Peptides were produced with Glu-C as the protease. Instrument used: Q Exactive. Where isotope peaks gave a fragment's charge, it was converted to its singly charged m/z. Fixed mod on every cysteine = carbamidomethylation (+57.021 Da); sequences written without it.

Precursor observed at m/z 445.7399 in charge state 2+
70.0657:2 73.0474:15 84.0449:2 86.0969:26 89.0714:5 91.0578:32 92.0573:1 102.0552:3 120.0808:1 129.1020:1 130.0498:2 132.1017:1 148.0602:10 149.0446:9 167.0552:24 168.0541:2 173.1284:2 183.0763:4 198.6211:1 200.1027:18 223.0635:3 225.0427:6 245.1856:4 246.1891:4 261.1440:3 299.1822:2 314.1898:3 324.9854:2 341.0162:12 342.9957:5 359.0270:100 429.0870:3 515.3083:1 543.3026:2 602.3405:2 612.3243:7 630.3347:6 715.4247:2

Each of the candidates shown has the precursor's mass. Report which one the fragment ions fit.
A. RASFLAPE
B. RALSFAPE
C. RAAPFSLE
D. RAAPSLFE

Answer: C
The counts of b and y ions that match are 1 for A, 1 for B, 6 for C and 3 for D.

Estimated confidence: 99%
Peak assignments:
ion	m/z
y1	148.06
y2	261.14
b3	299.18
b4++	198.62
b5	543.30
b6	630.33
y1-H2O	130.05
b6-H2O	612.32
a5	515.31
a6	602.34
imm. P	70.07
imm. E-H2O	84.04
imm. L/I	86.10
imm. E	102.06
imm. F	120.08